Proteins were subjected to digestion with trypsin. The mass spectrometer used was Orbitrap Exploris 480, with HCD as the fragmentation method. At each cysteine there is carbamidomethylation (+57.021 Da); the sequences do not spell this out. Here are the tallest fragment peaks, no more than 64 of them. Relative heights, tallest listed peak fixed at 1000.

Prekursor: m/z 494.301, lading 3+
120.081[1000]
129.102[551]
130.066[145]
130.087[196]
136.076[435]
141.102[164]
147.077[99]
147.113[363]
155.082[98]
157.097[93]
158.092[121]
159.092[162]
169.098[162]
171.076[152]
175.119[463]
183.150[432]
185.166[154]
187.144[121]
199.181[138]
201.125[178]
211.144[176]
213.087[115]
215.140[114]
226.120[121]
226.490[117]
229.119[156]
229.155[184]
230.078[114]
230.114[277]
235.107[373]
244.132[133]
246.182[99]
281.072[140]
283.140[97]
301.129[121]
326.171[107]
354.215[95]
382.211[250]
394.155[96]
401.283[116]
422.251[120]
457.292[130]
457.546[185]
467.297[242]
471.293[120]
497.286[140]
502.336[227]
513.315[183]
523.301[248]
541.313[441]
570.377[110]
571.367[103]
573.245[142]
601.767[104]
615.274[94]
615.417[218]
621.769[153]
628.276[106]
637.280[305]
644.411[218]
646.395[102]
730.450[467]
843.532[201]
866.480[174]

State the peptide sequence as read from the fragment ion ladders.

Precursor m/z = 494.301, charge = 3+, neutral mass = 1479.881 Da.

y ladder, read from the C-terminal end, beginning with water plus a proton (19.018):
y1 175.119: +156.101 = R
y3 401.283: +226.164 = possibly L/I + L/I
y4 502.336: +101.053 = T
y5 615.417: +113.081 = L/I
y6 730.450: +115.033 = D
y7 843.532: +113.082 = L/I
The gap from the last y ion to the whole peptide (MH+) is 637.36, which corresponds to unidentified residues

b-ion series, N-terminus onward, starting at 1.007 (a proton):
b? 541.313: +540.306 = unidentified residues
b? 866.480: +325.167 = unidentified residues

Across the two ladders, b 541.313 to the complement of y 843.532: 97.05 = P

Partial sequence: <gap 540.306>PLDLT<gap 226.164>R. Mass does not tell L from I, so L stands for either.

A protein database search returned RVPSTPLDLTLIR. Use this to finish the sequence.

540.306: RVPST, 540.302 by calculation
226.164: LI, 226.168 by calculation
Total: 1479.877 Da calculated, 1479.881 Da from the precursor.

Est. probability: 99%
Fragment assignments: 120.081 is b_2-NH3++, 730.450 is y_6, 175.119 is y_1, 541.313 is b_5, 523.301 is b_5-H2O, 502.336 is y_4, 615.417 is y_5, 843.532 is y_7, 513.315 is a_5, 866.480 is b_8, 158.092 is y_1-NH3, 422.251 is b_4-H2O, 401.283 is y_3, 326.171 is internal-PLD